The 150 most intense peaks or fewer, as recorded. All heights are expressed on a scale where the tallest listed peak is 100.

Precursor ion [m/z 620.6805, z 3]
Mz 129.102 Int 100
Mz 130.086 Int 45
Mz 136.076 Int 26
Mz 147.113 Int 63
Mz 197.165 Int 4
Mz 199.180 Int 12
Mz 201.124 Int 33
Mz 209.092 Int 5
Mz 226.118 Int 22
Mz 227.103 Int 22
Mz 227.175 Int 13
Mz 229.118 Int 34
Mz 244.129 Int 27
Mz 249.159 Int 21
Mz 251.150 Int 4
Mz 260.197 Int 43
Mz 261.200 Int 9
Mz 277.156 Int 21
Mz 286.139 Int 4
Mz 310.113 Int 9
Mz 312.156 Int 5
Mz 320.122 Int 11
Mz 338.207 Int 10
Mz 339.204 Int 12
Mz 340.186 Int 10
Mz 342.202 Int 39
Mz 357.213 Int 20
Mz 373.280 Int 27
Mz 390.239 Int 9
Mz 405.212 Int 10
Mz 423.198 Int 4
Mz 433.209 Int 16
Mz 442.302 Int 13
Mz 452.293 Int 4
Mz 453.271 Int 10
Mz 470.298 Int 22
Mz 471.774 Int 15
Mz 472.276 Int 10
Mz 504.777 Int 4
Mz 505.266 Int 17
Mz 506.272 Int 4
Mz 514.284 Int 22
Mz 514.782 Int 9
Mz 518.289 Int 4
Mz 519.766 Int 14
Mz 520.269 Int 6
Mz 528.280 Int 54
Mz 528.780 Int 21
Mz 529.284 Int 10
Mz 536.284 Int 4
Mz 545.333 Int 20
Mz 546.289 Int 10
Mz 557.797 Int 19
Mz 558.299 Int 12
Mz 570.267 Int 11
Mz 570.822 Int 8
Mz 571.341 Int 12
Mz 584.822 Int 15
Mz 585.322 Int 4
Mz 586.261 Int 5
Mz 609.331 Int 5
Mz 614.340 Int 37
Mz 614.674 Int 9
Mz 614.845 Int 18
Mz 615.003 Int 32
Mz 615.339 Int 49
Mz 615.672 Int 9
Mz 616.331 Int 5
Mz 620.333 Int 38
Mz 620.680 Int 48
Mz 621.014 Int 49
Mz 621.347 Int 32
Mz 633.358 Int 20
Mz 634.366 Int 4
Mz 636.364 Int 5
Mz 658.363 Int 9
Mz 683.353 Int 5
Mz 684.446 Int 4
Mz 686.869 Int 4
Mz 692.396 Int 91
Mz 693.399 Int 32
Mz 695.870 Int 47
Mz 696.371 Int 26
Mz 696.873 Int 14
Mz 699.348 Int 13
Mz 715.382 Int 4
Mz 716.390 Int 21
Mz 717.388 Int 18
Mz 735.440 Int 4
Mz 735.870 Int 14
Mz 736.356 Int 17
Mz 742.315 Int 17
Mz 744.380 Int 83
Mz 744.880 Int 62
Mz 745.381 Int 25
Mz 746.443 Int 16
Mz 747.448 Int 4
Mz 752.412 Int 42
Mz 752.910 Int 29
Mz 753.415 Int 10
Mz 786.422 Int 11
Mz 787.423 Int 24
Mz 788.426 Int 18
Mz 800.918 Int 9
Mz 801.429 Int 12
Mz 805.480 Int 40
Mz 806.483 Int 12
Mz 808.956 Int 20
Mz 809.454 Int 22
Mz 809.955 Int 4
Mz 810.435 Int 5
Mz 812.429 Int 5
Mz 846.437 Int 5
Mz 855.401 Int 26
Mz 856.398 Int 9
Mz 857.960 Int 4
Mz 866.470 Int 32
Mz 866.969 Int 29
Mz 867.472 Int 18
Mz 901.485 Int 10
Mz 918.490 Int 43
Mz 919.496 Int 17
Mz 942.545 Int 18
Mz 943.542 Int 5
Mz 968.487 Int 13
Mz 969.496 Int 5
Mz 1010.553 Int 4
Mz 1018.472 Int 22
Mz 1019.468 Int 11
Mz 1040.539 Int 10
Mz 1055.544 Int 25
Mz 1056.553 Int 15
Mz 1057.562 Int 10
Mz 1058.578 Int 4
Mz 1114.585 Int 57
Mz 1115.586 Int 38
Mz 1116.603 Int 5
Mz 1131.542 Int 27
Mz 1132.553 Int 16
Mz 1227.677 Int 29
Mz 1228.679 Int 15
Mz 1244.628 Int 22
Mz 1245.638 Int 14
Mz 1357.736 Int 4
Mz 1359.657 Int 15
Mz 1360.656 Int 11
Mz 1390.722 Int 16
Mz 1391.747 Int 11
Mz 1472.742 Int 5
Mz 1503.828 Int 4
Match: KDILYIGDHIFGDILK - near certain
Molecular formula: C88H138N20O24 | Monoisotopic mass: 1859.0193 Da | Precursor mass error: +0.2 ppm | Share of listed intensity explained: 79% | Cleavages seen: 14 of 15 | Protein match: Cytosolic purine 5'-nucleotidase (NT5C2, P49902) | Residues: 344-359 | Protein's organism: Homo sapiens | Stretches of unproven order: G7-D8
Assigned peaks:
147.113  y1
260.197  y2
373.280  y3
545.333  y5
692.396  y6
805.480  y7
942.545  y8
471.774  y8²⁺
1114.585  y10
557.797  y10²⁺
1227.677  y11
614.340  y11²⁺
1390.722  y12
695.870  y12²⁺
1503.828  y13
752.412  y13²⁺
808.956  y14²⁺
866.470  y15²⁺
244.129  b2
357.213  b3
470.298  b4
633.358  b5
746.443  b6
918.490  b8
1055.544  b9
528.280  b9²⁺
584.822  b10²⁺
658.363  b11²⁺
686.869  b12²⁺
744.380  b13²⁺
800.918  b14²⁺
129.102  y1-H2O
130.086  y1-NH3
1040.539  y9-NH3
857.960  y15-NH3²⁺
226.118  b2-H2O
227.103  b2-NH3
339.204  b3-H2O
340.186  b3-NH3
453.271  b4-NH3
616.331  b5-NH3
519.766  b9-NH3²⁺
735.870  b13-NH3²⁺
442.302  a4
615.003  parent-NH3³⁺
620.680  parent³⁺
199.180  int. IL-CO
201.124  int. DI-CO
227.175  int. IL
229.118  int. DI
249.159  int. LY-CO
251.150  int. HI
277.156  int. LY
286.139  int. IGD
310.113  int. GDH
320.122  int. FGD
342.202  int. DIL
390.239  int. ILY
423.198  int. IGDH
433.209  int. IFGD
505.266  int. DILY
136.076  imm(Y)
261.200  y2 iso1
472.276  y8²⁺ iso1
506.272  int. DILY iso1
520.269  b9-NH3²⁺ iso1
528.780  b9²⁺ iso1
529.284  b9²⁺ iso2
558.299  y10²⁺ iso1
585.322  b10²⁺ iso1
614.845  y11²⁺ iso1
615.339  parent-NH3³⁺ iso1
615.672  parent-NH3³⁺ iso2
621.014  parent³⁺ iso1
621.347  parent³⁺ iso2
634.366  b5 iso1
693.399  y6 iso1
696.371  y12²⁺ iso1
696.873  y12²⁺ iso2
744.880  b13²⁺ iso1
745.381  b13²⁺ iso2
747.448  b6 iso1
752.910  y13²⁺ iso1
753.415  y13²⁺ iso2
806.483  y7 iso1
809.454  y14²⁺ iso1
809.955  y14²⁺ iso2
866.969  y15²⁺ iso1
867.472  y15²⁺ iso2
919.496  b8 iso1
943.542  y8 iso1
1056.553  b9 iso1
1057.562  b9 iso2
1115.586  y10 iso1
1228.679  y11 iso1

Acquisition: Sample from Homo sapiens. Sample details: run type: fraction series; strain: Hep3B; material: cells; health: hepatocellular carcinoma; method: Q Exactive, data-dependent LC-MS/MS; fraction: fraction 16. Fragmented by HCD.